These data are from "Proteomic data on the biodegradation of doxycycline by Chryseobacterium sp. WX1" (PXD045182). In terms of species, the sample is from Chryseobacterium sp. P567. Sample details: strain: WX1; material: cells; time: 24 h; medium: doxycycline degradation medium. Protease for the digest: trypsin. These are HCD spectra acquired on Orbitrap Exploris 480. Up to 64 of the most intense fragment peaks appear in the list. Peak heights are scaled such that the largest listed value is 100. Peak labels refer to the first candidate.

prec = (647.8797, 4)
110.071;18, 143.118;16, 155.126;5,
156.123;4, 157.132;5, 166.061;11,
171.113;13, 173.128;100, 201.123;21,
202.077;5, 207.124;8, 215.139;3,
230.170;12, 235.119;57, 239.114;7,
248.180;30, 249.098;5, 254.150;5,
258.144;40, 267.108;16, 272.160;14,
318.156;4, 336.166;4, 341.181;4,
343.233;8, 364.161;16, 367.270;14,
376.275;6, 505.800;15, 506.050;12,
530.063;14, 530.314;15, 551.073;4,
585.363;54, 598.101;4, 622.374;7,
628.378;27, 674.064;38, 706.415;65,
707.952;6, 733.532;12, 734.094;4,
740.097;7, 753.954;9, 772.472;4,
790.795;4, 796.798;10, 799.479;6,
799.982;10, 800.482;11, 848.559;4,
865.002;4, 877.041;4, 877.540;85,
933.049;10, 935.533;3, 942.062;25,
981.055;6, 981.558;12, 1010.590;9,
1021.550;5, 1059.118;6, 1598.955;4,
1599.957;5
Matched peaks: no assignments
Proposed peptide: unassigned
Precursor neutral mass: 2587.490 Da